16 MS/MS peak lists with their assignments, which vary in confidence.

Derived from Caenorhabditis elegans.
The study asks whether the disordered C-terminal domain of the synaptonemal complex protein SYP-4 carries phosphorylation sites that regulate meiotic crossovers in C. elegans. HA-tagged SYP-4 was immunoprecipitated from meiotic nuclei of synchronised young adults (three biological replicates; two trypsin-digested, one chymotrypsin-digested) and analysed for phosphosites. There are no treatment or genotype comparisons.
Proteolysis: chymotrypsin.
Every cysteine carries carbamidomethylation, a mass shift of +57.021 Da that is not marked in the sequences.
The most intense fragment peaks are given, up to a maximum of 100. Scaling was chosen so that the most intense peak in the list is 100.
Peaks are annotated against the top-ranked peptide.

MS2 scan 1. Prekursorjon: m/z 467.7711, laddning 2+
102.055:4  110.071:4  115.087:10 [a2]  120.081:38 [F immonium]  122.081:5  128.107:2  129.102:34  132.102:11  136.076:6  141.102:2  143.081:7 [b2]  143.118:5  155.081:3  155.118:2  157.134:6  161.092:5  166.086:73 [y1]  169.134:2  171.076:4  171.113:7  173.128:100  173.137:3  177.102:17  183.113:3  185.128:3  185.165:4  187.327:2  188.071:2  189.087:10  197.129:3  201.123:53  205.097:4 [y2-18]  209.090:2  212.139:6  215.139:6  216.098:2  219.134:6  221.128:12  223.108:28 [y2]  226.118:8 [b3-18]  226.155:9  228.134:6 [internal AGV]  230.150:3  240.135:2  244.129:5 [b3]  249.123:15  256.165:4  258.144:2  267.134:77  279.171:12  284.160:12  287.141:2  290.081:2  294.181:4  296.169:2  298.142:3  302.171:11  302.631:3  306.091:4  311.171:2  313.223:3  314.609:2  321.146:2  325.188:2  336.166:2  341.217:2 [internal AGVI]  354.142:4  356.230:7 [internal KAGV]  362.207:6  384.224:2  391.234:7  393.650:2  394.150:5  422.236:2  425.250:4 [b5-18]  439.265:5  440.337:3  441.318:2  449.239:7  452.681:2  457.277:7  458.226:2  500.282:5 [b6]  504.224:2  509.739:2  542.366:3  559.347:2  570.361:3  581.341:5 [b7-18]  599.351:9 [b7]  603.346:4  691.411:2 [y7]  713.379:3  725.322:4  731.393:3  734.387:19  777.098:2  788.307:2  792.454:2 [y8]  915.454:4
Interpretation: AATKAGVIGF - probable

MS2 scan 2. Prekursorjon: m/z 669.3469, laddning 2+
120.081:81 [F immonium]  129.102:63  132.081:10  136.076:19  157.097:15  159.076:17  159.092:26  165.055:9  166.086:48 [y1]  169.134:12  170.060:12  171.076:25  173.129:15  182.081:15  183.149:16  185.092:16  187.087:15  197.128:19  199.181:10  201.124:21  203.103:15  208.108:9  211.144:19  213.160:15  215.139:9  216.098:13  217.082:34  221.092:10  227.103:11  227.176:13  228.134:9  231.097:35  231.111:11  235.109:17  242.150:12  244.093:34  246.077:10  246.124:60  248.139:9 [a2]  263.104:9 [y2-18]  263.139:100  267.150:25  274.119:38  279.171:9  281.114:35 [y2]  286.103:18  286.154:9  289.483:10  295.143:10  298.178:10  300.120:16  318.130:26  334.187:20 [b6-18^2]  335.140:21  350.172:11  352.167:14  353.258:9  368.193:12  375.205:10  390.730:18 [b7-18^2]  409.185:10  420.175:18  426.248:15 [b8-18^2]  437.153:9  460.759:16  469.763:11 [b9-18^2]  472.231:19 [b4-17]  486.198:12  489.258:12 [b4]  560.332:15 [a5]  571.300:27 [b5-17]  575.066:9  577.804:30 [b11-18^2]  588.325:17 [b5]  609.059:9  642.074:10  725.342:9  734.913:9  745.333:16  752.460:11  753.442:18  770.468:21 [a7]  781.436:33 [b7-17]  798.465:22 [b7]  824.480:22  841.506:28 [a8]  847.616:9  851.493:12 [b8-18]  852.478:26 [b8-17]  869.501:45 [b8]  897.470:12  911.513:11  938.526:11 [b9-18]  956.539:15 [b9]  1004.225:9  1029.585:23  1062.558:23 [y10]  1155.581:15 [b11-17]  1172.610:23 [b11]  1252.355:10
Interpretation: QFGRVPIASTDF - confident

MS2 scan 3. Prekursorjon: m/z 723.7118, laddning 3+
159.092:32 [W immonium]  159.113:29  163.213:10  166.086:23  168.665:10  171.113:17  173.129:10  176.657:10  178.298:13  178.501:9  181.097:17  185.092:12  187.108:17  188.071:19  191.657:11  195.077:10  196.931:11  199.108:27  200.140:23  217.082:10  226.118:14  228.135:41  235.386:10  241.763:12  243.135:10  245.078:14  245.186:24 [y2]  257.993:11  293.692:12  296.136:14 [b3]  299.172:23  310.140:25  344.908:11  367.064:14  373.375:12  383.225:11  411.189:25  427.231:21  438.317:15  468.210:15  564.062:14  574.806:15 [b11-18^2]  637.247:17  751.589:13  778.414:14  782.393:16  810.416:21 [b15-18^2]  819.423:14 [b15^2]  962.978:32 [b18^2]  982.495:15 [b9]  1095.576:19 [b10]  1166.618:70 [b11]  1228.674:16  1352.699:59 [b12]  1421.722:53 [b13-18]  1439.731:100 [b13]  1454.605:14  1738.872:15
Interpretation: TGHKKSVEDLAWSPTETGLL - probable

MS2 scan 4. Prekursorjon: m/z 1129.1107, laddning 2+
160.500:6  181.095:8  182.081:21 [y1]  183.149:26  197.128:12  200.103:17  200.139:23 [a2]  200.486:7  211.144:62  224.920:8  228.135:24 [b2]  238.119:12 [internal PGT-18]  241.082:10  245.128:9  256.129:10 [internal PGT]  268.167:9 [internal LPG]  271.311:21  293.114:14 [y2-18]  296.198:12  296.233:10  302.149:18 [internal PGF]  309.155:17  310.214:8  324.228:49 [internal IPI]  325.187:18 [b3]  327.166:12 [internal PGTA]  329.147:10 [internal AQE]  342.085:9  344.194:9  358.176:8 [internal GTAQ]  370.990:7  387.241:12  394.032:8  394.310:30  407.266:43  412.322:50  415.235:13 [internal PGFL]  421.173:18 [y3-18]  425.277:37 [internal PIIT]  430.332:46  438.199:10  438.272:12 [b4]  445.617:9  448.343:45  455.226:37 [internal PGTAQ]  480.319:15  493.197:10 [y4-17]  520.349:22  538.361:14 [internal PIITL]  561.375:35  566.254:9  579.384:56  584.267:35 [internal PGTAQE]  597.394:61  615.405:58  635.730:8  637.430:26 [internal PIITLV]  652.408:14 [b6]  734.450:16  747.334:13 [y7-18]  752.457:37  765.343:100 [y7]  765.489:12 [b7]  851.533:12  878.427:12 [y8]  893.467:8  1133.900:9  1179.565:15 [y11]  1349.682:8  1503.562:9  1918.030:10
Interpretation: NIPIITLVDVPGFLPGTAQEY - probable

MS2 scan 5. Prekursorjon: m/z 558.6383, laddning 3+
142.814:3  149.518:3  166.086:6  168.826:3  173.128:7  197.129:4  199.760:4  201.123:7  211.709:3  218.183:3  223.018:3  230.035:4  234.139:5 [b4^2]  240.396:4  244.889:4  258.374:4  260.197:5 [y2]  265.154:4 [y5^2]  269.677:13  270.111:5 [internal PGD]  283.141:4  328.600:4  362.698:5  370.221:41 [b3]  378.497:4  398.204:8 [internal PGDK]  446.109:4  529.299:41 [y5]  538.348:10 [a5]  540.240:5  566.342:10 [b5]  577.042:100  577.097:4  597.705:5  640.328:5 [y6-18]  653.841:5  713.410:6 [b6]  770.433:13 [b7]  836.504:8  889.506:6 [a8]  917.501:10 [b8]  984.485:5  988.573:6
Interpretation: RVNPVFGFVEPGDKL - confident

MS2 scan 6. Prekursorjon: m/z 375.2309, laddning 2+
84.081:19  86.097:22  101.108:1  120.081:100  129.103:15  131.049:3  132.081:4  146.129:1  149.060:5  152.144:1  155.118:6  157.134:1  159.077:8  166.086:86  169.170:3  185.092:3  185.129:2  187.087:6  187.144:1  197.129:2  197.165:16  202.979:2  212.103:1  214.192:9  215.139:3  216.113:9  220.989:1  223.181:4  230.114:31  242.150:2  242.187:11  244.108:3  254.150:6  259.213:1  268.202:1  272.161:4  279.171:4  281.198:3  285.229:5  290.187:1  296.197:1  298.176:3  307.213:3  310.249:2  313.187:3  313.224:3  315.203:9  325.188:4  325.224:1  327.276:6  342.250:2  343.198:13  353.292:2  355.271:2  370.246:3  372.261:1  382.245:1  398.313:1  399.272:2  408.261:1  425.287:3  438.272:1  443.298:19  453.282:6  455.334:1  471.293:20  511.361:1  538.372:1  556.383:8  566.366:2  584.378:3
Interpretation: none found

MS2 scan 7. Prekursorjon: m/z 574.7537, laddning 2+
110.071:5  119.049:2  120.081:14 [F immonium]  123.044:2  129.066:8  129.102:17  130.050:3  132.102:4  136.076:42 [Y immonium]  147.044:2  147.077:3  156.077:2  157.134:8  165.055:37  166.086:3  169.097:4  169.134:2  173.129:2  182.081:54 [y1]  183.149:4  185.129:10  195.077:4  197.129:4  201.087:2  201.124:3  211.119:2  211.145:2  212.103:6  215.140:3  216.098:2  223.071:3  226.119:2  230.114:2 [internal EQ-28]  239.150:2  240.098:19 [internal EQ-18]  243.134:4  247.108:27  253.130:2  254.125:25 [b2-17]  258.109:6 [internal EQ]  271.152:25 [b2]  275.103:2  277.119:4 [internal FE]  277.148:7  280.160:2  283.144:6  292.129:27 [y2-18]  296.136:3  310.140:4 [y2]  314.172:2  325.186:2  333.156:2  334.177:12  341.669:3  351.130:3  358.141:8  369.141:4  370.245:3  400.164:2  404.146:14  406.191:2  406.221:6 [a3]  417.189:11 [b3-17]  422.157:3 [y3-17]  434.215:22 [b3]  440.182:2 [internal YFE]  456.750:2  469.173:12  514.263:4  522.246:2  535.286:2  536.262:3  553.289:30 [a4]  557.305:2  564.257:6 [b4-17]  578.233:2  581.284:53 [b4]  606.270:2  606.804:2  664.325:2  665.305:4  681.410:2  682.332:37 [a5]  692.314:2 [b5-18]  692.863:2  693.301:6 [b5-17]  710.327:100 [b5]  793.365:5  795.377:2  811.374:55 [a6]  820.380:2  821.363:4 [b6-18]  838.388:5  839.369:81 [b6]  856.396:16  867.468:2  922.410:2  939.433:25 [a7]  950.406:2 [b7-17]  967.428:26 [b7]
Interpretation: NRYFEEQY - probable

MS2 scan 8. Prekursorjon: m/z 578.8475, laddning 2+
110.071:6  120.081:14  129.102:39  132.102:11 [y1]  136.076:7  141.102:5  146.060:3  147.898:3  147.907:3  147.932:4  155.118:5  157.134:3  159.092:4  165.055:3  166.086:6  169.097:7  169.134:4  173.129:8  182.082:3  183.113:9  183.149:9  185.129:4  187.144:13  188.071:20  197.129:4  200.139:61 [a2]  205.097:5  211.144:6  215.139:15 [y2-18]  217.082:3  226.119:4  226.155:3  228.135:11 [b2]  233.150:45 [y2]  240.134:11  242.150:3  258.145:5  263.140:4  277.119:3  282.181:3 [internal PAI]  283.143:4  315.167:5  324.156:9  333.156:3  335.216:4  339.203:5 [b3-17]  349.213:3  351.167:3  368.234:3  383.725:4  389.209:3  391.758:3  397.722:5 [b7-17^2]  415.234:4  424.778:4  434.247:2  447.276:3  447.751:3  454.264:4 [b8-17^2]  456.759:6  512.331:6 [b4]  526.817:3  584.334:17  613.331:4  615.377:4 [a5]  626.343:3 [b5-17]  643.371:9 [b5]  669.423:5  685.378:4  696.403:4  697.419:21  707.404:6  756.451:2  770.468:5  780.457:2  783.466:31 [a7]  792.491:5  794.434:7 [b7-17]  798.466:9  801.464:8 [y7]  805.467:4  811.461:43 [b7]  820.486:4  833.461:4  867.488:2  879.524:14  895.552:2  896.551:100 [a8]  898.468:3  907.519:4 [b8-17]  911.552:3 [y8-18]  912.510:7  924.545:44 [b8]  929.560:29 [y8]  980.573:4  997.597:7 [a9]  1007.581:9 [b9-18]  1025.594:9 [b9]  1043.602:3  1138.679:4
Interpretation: NIKRMPAITL - confident

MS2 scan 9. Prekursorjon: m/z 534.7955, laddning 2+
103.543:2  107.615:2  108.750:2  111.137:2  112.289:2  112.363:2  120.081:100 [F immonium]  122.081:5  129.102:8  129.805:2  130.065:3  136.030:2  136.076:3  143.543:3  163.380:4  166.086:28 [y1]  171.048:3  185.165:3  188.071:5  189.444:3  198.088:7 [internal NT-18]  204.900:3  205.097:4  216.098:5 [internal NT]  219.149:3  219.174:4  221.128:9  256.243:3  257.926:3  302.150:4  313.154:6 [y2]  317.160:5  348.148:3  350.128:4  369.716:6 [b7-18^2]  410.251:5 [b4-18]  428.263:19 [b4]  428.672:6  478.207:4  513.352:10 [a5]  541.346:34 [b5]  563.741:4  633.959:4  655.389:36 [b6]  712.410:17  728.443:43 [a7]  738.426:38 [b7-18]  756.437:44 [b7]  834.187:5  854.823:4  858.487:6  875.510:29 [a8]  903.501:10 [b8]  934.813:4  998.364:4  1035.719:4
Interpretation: RGITINTFF - probable

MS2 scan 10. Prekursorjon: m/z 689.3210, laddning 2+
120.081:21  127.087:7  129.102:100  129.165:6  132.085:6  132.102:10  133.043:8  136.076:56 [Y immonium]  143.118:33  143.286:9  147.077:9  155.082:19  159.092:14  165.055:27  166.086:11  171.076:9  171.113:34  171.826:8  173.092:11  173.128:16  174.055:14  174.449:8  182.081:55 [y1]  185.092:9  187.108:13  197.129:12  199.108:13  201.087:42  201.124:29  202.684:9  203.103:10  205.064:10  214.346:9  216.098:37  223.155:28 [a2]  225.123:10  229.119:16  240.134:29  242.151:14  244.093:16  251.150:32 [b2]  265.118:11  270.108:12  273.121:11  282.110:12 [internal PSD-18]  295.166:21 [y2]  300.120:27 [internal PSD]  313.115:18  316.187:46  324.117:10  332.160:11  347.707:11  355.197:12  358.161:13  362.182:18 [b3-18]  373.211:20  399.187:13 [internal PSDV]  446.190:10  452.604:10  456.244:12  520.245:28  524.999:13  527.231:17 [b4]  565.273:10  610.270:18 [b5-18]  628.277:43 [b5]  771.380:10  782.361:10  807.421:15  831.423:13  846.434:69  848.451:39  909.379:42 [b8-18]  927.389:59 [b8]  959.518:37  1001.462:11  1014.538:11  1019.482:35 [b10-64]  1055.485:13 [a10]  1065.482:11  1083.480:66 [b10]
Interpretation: HIEM[Oxidation]TPSDVGIY - confident

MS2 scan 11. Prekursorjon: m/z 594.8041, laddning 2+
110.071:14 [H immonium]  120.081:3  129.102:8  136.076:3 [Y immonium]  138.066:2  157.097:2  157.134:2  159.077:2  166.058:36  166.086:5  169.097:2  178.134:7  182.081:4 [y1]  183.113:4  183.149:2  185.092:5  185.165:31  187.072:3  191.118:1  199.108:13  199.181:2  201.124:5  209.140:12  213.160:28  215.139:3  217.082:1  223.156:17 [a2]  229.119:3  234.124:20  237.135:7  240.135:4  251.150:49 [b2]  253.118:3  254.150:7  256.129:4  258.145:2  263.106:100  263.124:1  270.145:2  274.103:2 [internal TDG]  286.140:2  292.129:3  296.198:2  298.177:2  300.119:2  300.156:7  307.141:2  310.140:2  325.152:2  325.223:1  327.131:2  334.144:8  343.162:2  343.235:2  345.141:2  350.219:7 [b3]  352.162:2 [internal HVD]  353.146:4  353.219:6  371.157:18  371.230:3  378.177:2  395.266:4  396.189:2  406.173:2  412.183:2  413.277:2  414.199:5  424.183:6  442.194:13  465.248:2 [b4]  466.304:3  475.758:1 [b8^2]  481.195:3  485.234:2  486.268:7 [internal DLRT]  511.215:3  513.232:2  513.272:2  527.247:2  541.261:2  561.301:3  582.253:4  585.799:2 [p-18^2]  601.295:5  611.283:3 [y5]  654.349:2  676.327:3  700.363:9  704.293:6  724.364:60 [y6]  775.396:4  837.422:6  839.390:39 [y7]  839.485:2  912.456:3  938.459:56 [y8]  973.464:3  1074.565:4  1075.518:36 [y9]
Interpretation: LHVDLRTDGY - confident

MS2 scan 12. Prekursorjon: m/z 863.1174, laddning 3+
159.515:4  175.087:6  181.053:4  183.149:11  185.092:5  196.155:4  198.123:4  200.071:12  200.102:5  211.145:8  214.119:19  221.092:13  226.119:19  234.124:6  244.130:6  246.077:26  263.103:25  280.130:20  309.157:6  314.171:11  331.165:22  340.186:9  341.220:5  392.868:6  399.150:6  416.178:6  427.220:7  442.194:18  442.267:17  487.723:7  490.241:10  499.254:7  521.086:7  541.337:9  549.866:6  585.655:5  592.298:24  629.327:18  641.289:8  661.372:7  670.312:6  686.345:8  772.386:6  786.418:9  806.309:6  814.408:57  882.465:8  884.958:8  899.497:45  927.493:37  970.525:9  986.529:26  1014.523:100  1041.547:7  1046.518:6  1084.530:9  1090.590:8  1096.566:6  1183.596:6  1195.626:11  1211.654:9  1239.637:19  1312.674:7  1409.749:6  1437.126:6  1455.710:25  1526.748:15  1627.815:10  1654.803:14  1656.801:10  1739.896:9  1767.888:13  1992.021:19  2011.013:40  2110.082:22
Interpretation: unassigned

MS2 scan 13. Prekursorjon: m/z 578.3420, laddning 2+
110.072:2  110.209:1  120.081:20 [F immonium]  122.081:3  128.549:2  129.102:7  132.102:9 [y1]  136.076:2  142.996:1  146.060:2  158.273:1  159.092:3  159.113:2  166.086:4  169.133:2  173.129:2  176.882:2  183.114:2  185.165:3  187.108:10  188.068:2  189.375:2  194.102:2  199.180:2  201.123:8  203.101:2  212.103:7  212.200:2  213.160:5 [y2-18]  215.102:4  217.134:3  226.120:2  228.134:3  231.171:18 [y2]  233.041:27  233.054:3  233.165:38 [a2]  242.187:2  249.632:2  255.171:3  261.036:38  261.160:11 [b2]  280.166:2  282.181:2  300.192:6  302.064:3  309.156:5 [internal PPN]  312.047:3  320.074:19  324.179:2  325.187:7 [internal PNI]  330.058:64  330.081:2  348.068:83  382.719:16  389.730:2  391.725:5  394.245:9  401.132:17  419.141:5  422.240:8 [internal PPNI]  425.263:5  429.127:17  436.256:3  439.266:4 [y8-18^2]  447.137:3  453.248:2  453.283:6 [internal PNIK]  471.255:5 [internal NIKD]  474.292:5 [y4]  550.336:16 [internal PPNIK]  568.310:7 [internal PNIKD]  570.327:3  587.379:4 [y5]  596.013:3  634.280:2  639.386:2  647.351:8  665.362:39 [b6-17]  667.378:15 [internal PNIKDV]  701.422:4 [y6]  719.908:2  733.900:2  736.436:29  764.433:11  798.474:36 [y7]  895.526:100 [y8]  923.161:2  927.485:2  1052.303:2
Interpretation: IFPPNIKDVL - confident

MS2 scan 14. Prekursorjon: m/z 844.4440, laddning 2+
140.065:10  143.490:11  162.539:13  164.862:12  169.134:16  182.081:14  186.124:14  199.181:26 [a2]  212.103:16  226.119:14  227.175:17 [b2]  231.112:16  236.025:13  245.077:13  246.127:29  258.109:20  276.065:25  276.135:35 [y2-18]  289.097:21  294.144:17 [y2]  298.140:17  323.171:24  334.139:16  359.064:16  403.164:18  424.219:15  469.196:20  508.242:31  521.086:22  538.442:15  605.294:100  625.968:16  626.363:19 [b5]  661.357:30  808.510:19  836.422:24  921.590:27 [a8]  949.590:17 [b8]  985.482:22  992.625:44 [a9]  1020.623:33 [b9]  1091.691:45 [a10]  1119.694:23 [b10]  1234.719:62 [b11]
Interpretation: LLENRPILAVDCQF - confident

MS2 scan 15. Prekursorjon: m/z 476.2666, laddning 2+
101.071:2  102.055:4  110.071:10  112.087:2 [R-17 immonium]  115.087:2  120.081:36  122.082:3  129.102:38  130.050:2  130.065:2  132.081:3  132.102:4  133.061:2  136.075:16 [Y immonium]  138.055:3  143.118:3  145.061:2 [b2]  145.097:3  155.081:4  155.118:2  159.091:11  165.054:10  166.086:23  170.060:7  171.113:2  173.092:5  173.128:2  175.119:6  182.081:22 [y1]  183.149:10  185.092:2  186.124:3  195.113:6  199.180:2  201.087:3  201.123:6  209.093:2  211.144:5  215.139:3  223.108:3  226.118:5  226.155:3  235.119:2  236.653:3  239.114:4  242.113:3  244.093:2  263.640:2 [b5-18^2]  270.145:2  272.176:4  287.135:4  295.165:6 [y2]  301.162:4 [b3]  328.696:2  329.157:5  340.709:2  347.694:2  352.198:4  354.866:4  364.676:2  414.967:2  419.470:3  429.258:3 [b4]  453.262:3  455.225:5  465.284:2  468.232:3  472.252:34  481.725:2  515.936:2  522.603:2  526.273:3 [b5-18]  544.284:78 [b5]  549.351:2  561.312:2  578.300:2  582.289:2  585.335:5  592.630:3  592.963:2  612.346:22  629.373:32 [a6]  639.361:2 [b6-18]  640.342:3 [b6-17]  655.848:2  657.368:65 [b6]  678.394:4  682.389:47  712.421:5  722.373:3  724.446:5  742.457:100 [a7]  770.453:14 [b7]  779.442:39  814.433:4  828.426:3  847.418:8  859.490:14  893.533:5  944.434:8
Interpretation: SGRKDILY - probable

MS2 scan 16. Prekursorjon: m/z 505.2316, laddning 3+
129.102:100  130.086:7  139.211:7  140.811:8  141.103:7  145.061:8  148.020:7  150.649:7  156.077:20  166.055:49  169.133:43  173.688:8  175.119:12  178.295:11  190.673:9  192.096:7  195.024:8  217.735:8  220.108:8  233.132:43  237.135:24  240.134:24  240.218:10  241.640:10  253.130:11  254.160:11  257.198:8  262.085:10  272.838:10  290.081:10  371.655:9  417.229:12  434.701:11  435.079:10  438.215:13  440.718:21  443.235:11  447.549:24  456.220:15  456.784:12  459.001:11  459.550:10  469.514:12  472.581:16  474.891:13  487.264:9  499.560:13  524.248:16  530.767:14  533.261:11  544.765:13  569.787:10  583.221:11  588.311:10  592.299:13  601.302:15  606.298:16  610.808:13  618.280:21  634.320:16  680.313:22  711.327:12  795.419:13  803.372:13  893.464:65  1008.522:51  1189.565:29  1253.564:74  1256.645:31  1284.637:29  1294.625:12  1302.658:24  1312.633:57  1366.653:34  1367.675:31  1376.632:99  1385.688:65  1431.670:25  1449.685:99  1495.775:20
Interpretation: unknown